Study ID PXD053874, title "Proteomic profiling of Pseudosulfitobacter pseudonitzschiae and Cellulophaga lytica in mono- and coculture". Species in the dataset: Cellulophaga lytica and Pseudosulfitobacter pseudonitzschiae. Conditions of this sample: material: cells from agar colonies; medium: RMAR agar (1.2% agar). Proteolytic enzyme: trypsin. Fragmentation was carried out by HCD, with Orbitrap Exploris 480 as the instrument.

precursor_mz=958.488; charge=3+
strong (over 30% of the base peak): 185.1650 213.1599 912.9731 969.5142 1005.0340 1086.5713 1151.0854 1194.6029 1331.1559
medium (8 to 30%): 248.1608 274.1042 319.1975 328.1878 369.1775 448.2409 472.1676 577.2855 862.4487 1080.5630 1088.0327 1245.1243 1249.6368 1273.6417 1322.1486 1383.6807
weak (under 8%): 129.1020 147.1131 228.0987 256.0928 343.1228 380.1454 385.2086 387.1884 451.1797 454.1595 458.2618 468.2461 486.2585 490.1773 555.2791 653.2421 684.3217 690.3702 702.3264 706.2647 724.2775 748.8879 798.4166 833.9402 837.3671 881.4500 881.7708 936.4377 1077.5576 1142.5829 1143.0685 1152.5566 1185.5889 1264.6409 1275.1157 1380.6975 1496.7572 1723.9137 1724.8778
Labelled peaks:
  129.1020 y1-H2O
  147.1131 y1
  185.1650 a2
  213.1599 b2
  248.1608 y2
  256.0928 internal DGT-H2O
  274.1042 internal DGT
  319.1975 y3
  328.1878 b3
  380.1454 internal SEY
  385.2086 b4
  448.2409 y4
  458.2618 a5
  468.2461 b5-H2O
  486.2585 b5
  555.2791 b6-H2O
  577.2855 y5
  684.3217 b7-H2O
  690.3702 y6
  702.3264 b7
  748.8879 y13++
  798.4166 y14++
  833.9402 y15++
  862.4487 y16++
  912.9731 y17++
  936.4377 b9
  969.5142 y18++
  1005.0340 y19++
  1077.5576 y20-H2O++
  1080.5630 y9
  1086.5713 y20++
  1142.5829 y21-NH3++
  1151.0854 y21++
  1185.5889 y22-H2O++
  1194.6029 y22++
  1245.1243 y23++
  1264.6409 y24-H2O++
  1273.6417 y24++
  1322.1486 y25-H2O++
  1331.1559 y25++
  1380.6975 y26++
  1383.6807 y12
  1496.7572 y13
  1723.9137 y16
Best hit: LVDGTSEYALTGAVLSTDRYAIEEATK, 99%
Formula: C125H201N31O46
Explained intensity: 88%
Bond coverage: 22 of 26
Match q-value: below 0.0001
From protein: L-glutamate gamma-semialdehyde dehydrogenase (Celly_0635, F0RB68)
Protein's organism: Cellulophaga lytica
Order taken from the database: S16-D18, R19-A21